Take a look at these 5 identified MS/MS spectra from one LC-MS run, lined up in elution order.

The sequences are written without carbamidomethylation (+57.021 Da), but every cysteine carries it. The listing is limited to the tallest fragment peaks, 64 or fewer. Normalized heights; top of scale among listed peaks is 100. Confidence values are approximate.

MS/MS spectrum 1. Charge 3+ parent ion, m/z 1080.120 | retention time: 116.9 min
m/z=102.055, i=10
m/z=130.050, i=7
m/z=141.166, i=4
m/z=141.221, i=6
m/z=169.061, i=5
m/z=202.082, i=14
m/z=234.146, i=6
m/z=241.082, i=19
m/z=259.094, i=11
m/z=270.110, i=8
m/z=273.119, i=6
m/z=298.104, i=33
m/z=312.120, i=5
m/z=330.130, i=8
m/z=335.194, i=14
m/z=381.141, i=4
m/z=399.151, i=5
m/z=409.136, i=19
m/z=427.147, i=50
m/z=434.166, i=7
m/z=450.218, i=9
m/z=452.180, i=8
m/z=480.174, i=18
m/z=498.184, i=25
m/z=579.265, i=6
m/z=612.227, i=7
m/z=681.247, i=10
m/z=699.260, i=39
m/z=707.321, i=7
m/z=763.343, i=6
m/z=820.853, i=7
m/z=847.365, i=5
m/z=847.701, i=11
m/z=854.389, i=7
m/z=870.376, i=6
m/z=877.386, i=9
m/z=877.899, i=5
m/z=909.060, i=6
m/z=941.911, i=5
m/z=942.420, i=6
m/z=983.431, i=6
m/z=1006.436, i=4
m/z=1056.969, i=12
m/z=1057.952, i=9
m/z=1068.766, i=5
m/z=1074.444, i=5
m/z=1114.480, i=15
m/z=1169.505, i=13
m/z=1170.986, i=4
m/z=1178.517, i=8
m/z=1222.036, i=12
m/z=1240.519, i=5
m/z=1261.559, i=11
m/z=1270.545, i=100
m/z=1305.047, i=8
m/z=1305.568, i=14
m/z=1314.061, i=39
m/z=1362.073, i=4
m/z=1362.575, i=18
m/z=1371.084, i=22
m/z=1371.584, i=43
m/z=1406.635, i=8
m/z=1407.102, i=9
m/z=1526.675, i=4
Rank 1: [-17.0265]-QGEEANSPSQDTEELDREAGEEFQEDTSK
Probability correct: 0.99
Elemental formula: C130H196N36O61
Explained intensity: 87%
Protein: Metadherin (MTDH, A0A8V0YA02)
Order not shown by the fragments: Q1-G2, R17-E18, G20-E21, S28-K29
Peak labels:
m/z=102.055, i=10, id=E immonium
m/z=130.050, i=7, id=unknown
m/z=141.166, i=4, id=unknown
m/z=141.221, i=6, id=unknown
m/z=169.061, i=5, id=b2
m/z=202.082, i=14, id=internal-NS
m/z=234.146, i=6, id=y2
m/z=241.082, i=19, id=internal-EE-H2O
m/z=259.094, i=11, id=internal-EE
m/z=270.110, i=8, id=a3
m/z=273.119, i=6, id=internal-ANS
m/z=298.104, i=33, id=b3
m/z=312.120, i=5, id=internal-EEA-H2O
m/z=330.130, i=8, id=internal-EEA
m/z=335.194, i=14, id=y3
m/z=381.141, i=4, id=unknown
m/z=399.151, i=5, id=a4
m/z=409.136, i=19, id=b4-H2O
m/z=427.147, i=50, id=b4
m/z=434.166, i=7, id=unknown
m/z=450.218, i=9, id=y4
m/z=452.180, i=8, id=unknown
m/z=480.174, i=18, id=b5-H2O
m/z=498.184, i=25, id=b5
m/z=579.265, i=6, id=y5
m/z=612.227, i=7, id=b6
m/z=681.247, i=10, id=b7-H2O
m/z=699.260, i=39, id=b7
m/z=707.321, i=7, id=y6
m/z=763.343, i=6, id=y13++
m/z=820.853, i=7, id=y14++
m/z=847.365, i=5, id=unknown
m/z=847.701, i=11, id=unknown
m/z=854.389, i=7, id=y7
m/z=870.376, i=6, id=unknown
m/z=877.386, i=9, id=y15++
m/z=877.899, i=5, id=unknown
m/z=909.060, i=6, id=unknown
m/z=941.911, i=5, id=y16++
m/z=942.420, i=6, id=y16++ iso1
m/z=983.431, i=6, id=y8
m/z=1006.436, i=4, id=y17++
m/z=1056.969, i=12, id=y18++
m/z=1057.952, i=9, id=unknown
m/z=1068.766, i=5, id=unknown
m/z=1074.444, i=5, id=precursor-NH3+++
m/z=1114.480, i=15, id=y19++
m/z=1169.505, i=13, id=y10
m/z=1170.986, i=4, id=unknown
m/z=1178.517, i=8, id=y20++
m/z=1222.036, i=12, id=y21++
m/z=1240.519, i=5, id=y11
m/z=1261.559, i=11, id=y22-H2O++
m/z=1270.545, i=100, id=y22++
m/z=1305.047, i=8, id=y23-H2O++
m/z=1305.568, i=14, id=y23-NH3++
m/z=1314.061, i=39, id=y23++
m/z=1362.073, i=4, id=y24-H2O++
m/z=1362.575, i=18, id=y24-NH3++
m/z=1371.084, i=22, id=y24++
m/z=1371.584, i=43, id=y24++ iso1
m/z=1406.635, i=8, id=unknown
m/z=1407.102, i=9, id=unknown
m/z=1526.675, i=4, id=unknown

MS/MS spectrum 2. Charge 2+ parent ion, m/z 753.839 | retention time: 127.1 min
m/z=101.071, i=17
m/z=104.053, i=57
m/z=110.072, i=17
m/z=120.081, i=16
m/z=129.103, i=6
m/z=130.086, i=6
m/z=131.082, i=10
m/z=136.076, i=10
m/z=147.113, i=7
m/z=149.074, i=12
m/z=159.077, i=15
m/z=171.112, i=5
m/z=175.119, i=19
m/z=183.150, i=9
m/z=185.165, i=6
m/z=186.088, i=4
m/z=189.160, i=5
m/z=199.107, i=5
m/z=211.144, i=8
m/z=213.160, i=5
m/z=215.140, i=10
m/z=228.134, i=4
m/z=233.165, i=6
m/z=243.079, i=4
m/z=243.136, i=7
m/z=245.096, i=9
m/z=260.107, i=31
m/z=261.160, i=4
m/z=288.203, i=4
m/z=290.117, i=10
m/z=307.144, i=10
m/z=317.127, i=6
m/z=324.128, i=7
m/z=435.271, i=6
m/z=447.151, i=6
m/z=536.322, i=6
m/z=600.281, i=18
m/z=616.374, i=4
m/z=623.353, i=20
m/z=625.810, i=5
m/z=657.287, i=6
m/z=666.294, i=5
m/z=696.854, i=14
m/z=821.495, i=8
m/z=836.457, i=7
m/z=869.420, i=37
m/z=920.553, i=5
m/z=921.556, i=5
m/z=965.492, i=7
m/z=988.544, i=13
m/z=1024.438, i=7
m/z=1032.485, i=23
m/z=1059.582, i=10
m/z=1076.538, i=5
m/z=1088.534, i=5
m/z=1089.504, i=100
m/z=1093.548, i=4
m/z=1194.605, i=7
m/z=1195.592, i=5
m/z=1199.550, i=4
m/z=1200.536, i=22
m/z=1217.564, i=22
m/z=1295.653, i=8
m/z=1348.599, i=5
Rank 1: SAMQGYDMSTFIR
Probability correct: 0.99
Elemental formula: C64H99N17O21S2
Explained intensity: 63%
Order not shown by the fragments: S1-A2, D7-M8
Peak labels:
m/z=101.071, i=17, id=Q immonium
m/z=104.053, i=57, id=M immonium
m/z=110.072, i=17, id=unknown
m/z=120.081, i=16, id=F immonium
m/z=129.103, i=6, id=unknown
m/z=130.086, i=6, id=unknown
m/z=131.082, i=10, id=a2
m/z=136.076, i=10, id=Y immonium
m/z=147.113, i=7, id=unknown
m/z=149.074, i=12, id=unknown
m/z=159.077, i=15, id=b2
m/z=171.112, i=5, id=unknown
m/z=175.119, i=19, id=y1
m/z=183.150, i=9, id=unknown
m/z=185.165, i=6, id=unknown
m/z=186.088, i=4, id=internal-QG
m/z=189.160, i=5, id=unknown
m/z=199.107, i=5, id=unknown
m/z=211.144, i=8, id=unknown
m/z=213.160, i=5, id=unknown
m/z=215.140, i=10, id=unknown
m/z=228.134, i=4, id=unknown
m/z=233.165, i=6, id=internal-FI-CO
m/z=243.079, i=4, id=unknown
m/z=243.136, i=7, id=unknown
m/z=245.096, i=9, id=unknown
m/z=260.107, i=31, id=internal-MQ
m/z=261.160, i=4, id=internal-FI
m/z=288.203, i=4, id=y2
m/z=290.117, i=10, id=b3
m/z=307.144, i=10, id=unknown
m/z=317.127, i=6, id=internal-MQG
m/z=324.128, i=7, id=unknown
m/z=435.271, i=6, id=y3
m/z=447.151, i=6, id=unknown
m/z=536.322, i=6, id=y4
m/z=600.281, i=18, id=y10-H2O++
m/z=616.374, i=4, id=unknown
m/z=623.353, i=20, id=y5
m/z=625.810, i=5, id=unknown
m/z=657.287, i=6, id=unknown
m/z=666.294, i=5, id=y11-NH3++
m/z=696.854, i=14, id=unknown
m/z=821.495, i=8, id=unknown
m/z=836.457, i=7, id=unknown
m/z=869.420, i=37, id=y7
m/z=920.553, i=5, id=unknown
m/z=921.556, i=5, id=unknown
m/z=965.492, i=7, id=unknown
m/z=988.544, i=13, id=unknown
m/z=1024.438, i=7, id=unknown
m/z=1032.485, i=23, id=y8
m/z=1059.582, i=10, id=unknown
m/z=1076.538, i=5, id=unknown
m/z=1088.534, i=5, id=unknown
m/z=1089.504, i=100, id=y9
m/z=1093.548, i=4, id=unknown
m/z=1194.605, i=7, id=unknown
m/z=1195.592, i=5, id=unknown
m/z=1199.550, i=4, id=y10-H2O
m/z=1200.536, i=22, id=y10-NH3
m/z=1217.564, i=22, id=y10
m/z=1295.653, i=8, id=unknown
m/z=1348.599, i=5, id=y11

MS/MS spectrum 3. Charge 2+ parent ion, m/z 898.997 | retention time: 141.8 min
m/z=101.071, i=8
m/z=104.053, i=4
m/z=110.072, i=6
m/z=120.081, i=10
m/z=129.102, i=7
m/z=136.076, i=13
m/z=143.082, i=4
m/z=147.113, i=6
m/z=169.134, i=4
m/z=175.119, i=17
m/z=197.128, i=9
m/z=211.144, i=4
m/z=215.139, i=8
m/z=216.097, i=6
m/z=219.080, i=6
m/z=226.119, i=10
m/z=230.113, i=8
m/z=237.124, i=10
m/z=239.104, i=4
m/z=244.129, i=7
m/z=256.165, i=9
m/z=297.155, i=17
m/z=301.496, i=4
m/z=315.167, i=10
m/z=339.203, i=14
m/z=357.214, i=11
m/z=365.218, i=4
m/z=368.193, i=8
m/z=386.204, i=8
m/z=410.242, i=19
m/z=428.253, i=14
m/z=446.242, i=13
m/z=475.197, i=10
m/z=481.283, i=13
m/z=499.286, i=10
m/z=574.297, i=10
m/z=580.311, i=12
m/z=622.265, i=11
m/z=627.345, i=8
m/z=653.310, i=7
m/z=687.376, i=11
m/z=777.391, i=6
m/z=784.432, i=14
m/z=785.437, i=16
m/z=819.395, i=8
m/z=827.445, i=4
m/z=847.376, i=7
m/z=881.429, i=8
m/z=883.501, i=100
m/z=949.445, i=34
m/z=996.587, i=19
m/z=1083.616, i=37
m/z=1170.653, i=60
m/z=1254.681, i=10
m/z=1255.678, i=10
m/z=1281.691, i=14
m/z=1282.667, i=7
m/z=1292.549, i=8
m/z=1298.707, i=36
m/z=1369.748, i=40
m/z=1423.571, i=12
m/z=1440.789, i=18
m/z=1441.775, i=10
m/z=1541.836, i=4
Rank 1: AALTAAQSSLPVLQGVDR
Probability correct: 0.99
Elemental formula: C77H133N23O26
Explained intensity: 63%
Protein: BTB/POZ domain zinc finger transcription factor (PATZ1, A0A1D5PMX5)
Order not shown by the fragments: P11-V12, G15-D17
Peak labels:
m/z=101.071, i=8, id=Q immonium
m/z=104.053, i=4, id=unknown
m/z=110.072, i=6, id=unknown
m/z=120.081, i=10, id=unknown
m/z=129.102, i=7, id=unknown
m/z=136.076, i=13, id=unknown
m/z=143.082, i=4, id=b2
m/z=147.113, i=6, id=unknown
m/z=169.134, i=4, id=internal-PV-CO
m/z=175.119, i=17, id=y1
m/z=197.128, i=9, id=internal-PV
m/z=211.144, i=4, id=internal-LP
m/z=215.139, i=8, id=internal-LT
m/z=216.097, i=6, id=internal-QS
m/z=219.080, i=6, id=unknown
m/z=226.119, i=10, id=internal-TAA-H2O
m/z=230.113, i=8, id=unknown
m/z=237.124, i=10, id=unknown
m/z=239.104, i=4, id=unknown
m/z=244.129, i=7, id=internal-TAA
m/z=256.165, i=9, id=b3
m/z=297.155, i=17, id=unknown
m/z=301.496, i=4, id=unknown
m/z=315.167, i=10, id=unknown
m/z=339.203, i=14, id=b4-H2O
m/z=357.214, i=11, id=b4
m/z=365.218, i=4, id=unknown
m/z=368.193, i=8, id=unknown
m/z=386.204, i=8, id=unknown
m/z=410.242, i=19, id=b5-H2O
m/z=428.253, i=14, id=b5
m/z=446.242, i=13, id=y4
m/z=475.197, i=10, id=unknown
m/z=481.283, i=13, id=b6-H2O
m/z=499.286, i=10, id=b6
m/z=574.297, i=10, id=y5
m/z=580.311, i=12, id=unknown
m/z=622.265, i=11, id=unknown
m/z=627.345, i=8, id=b7
m/z=653.310, i=7, id=unknown
m/z=687.376, i=11, id=y6
m/z=777.391, i=6, id=unknown
m/z=784.432, i=14, id=unknown
m/z=785.437, i=16, id=unknown
m/z=819.395, i=8, id=unknown
m/z=827.445, i=4, id=unknown
m/z=847.376, i=7, id=unknown
m/z=881.429, i=8, id=unknown
m/z=883.501, i=100, id=y8
m/z=949.445, i=34, id=unknown
m/z=996.587, i=19, id=y9
m/z=1083.616, i=37, id=y10
m/z=1170.653, i=60, id=y11
m/z=1254.681, i=10, id=unknown
m/z=1255.678, i=10, id=unknown
m/z=1281.691, i=14, id=y12-NH3
m/z=1282.667, i=7, id=unknown
m/z=1292.549, i=8, id=unknown
m/z=1298.707, i=36, id=y12
m/z=1369.748, i=40, id=y13
m/z=1423.571, i=12, id=unknown
m/z=1440.789, i=18, id=y14
m/z=1441.775, i=10, id=unknown
m/z=1541.836, i=4, id=y15

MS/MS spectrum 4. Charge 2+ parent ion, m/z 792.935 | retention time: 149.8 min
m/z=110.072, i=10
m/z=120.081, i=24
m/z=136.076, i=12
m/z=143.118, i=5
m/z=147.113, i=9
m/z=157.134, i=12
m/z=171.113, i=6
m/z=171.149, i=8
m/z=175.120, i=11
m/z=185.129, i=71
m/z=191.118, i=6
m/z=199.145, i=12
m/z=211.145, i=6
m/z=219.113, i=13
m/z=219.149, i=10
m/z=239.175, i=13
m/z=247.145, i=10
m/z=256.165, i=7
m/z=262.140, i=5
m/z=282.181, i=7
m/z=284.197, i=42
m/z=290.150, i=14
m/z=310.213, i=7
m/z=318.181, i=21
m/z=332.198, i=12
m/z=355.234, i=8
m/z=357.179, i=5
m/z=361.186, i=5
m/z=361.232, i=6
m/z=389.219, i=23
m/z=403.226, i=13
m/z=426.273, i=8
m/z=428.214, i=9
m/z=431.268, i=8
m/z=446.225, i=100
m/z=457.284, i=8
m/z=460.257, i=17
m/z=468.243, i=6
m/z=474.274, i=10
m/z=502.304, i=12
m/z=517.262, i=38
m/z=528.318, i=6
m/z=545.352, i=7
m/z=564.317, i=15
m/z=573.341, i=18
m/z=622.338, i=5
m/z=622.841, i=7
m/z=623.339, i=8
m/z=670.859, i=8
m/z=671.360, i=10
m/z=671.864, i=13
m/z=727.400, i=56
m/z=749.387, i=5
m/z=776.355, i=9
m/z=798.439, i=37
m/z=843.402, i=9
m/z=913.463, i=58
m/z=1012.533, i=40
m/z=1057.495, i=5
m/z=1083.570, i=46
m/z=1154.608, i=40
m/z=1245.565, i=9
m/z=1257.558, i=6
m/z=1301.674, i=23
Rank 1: LAVFAAVDAPIAPSDK
Probability correct: 0.99
Elemental formula: C73H117N17O22
Explained intensity: 72%
Protein: Presequence protease, mitochondrial (PITRM1, A0A8V0XRX1)
Order not shown by the fragments: L1-A2, P10-I11, P13-S14
Peak labels:
m/z=110.072, i=10, id=unknown
m/z=120.081, i=24, id=F immonium
m/z=136.076, i=12, id=unknown
m/z=143.118, i=5, id=internal-AV-CO
m/z=147.113, i=9, id=y1
m/z=157.134, i=12, id=a2
m/z=171.113, i=6, id=internal-AV
m/z=171.149, i=8, id=unknown
m/z=175.120, i=11, id=unknown
m/z=185.129, i=71, id=b2
m/z=191.118, i=6, id=internal-FA-CO
m/z=199.145, i=12, id=unknown
m/z=211.145, i=6, id=internal-PI
m/z=219.113, i=13, id=internal-FA
m/z=219.149, i=10, id=internal-VF-CO
m/z=239.175, i=13, id=unknown
m/z=247.145, i=10, id=internal-VF
m/z=256.165, i=7, id=unknown
m/z=262.140, i=5, id=y2
m/z=282.181, i=7, id=internal-API
m/z=284.197, i=42, id=b3
m/z=290.150, i=14, id=internal-FAA
m/z=310.213, i=7, id=unknown
m/z=318.181, i=21, id=internal-AVF
m/z=332.198, i=12, id=unknown
m/z=355.234, i=8, id=unknown
m/z=357.179, i=5, id=internal-AAVD
m/z=361.186, i=5, id=unknown
m/z=361.232, i=6, id=unknown
m/z=389.219, i=23, id=internal-AVFA
m/z=403.226, i=13, id=unknown
m/z=426.273, i=8, id=unknown
m/z=428.214, i=9, id=y4-H2O
m/z=431.268, i=8, id=b4
m/z=446.225, i=100, id=y4
m/z=457.284, i=8, id=unknown
m/z=460.257, i=17, id=unknown
m/z=468.243, i=6, id=unknown
m/z=474.274, i=10, id=unknown
m/z=502.304, i=12, id=b5
m/z=517.262, i=38, id=y5
m/z=528.318, i=6, id=unknown
m/z=545.352, i=7, id=unknown
m/z=564.317, i=15, id=unknown
m/z=573.341, i=18, id=b6
m/z=622.338, i=5, id=unknown
m/z=622.841, i=7, id=unknown
m/z=623.339, i=8, id=unknown
m/z=670.859, i=8, id=unknown
m/z=671.360, i=10, id=unknown
m/z=671.864, i=13, id=unknown
m/z=727.400, i=56, id=y7
m/z=749.387, i=5, id=unknown
m/z=776.355, i=9, id=unknown
m/z=798.439, i=37, id=y8
m/z=843.402, i=9, id=unknown
m/z=913.463, i=58, id=y9
m/z=1012.533, i=40, id=y10
m/z=1057.495, i=5, id=unknown
m/z=1083.570, i=46, id=y11
m/z=1154.608, i=40, id=y12
m/z=1245.565, i=9, id=unknown
m/z=1257.558, i=6, id=unknown
m/z=1301.674, i=23, id=y13

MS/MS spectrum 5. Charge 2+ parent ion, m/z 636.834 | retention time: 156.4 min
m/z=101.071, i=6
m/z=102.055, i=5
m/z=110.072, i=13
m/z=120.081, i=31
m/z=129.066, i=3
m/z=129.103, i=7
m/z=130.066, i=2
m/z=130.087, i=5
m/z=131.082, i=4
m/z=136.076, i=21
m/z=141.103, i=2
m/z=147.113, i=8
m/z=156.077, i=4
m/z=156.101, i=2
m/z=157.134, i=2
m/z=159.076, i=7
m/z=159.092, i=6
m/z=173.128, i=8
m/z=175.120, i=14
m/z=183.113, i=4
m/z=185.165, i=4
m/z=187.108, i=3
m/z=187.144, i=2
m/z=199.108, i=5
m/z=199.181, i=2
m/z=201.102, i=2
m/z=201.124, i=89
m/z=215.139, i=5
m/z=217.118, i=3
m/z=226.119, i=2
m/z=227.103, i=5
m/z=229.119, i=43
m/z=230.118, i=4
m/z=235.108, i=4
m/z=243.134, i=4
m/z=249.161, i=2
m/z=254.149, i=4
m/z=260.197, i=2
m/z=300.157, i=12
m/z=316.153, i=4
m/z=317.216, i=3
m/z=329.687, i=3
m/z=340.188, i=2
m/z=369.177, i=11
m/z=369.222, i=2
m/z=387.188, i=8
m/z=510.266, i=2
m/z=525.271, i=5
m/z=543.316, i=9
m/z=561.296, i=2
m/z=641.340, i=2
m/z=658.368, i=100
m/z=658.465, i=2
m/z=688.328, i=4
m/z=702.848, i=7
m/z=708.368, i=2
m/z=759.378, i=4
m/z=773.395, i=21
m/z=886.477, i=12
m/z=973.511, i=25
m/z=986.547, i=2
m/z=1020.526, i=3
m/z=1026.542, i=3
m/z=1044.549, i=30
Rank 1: DIASLDPSWLR
Probability correct: 0.99
Elemental formula: C57H89N15O18
Explained intensity: 64%
Protein: Mitochondrial potassium channel ATP-binding subunit (ABCB8, A0A8V1AF39)
Order not shown by the fragments: D1-I2, P7-L10
Peak labels:
m/z=101.071, i=6, id=unknown
m/z=102.055, i=5, id=unknown
m/z=110.072, i=13, id=unknown
m/z=120.081, i=31, id=unknown
m/z=129.066, i=3, id=unknown
m/z=129.103, i=7, id=unknown
m/z=130.066, i=2, id=unknown
m/z=130.087, i=5, id=unknown
m/z=131.082, i=4, id=internal-AS-CO
m/z=136.076, i=21, id=unknown
m/z=141.103, i=2, id=unknown
m/z=147.113, i=8, id=unknown
m/z=156.077, i=4, id=unknown
m/z=156.101, i=2, id=unknown
m/z=157.134, i=2, id=unknown
m/z=159.076, i=7, id=internal-AS
m/z=159.092, i=6, id=W immonium
m/z=173.128, i=8, id=unknown
m/z=175.120, i=14, id=y1
m/z=183.113, i=4, id=unknown
m/z=185.165, i=4, id=unknown
m/z=187.108, i=3, id=unknown
m/z=187.144, i=2, id=unknown
m/z=199.108, i=5, id=unknown
m/z=199.181, i=2, id=unknown
m/z=201.102, i=2, id=unknown
m/z=201.124, i=89, id=a2
m/z=215.139, i=5, id=unknown
m/z=217.118, i=3, id=unknown
m/z=226.119, i=2, id=unknown
m/z=227.103, i=5, id=unknown
m/z=229.119, i=43, id=b2
m/z=230.118, i=4, id=unknown
m/z=235.108, i=4, id=unknown
m/z=243.134, i=4, id=unknown
m/z=249.161, i=2, id=unknown
m/z=254.149, i=4, id=unknown
m/z=260.197, i=2, id=unknown
m/z=300.157, i=12, id=b3
m/z=316.153, i=4, id=internal-SLD
m/z=317.216, i=3, id=unknown
m/z=329.687, i=3, id=y5++
m/z=340.188, i=2, id=unknown
m/z=369.177, i=11, id=b4-H2O
m/z=369.222, i=2, id=unknown
m/z=387.188, i=8, id=b4
m/z=510.266, i=2, id=unknown
m/z=525.271, i=5, id=unknown
m/z=543.316, i=9, id=unknown
m/z=561.296, i=2, id=unknown
m/z=641.340, i=2, id=y5-NH3
m/z=658.368, i=100, id=y5
m/z=658.465, i=2, id=unknown
m/z=688.328, i=4, id=unknown
m/z=702.848, i=7, id=unknown
m/z=708.368, i=2, id=unknown
m/z=759.378, i=4, id=unknown
m/z=773.395, i=21, id=y6
m/z=886.477, i=12, id=y7
m/z=973.511, i=25, id=y8
m/z=986.547, i=2, id=unknown
m/z=1020.526, i=3, id=unknown
m/z=1026.542, i=3, id=y9-H2O
m/z=1044.549, i=30, id=y9

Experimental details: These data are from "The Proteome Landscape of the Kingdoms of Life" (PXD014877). Recorded for this sample: organism: Gallus gallus; fraction: high-pH fraction 7. Proteolysis: trypsin. Instrument used: Q Exactive. Fragmentation used: HCD.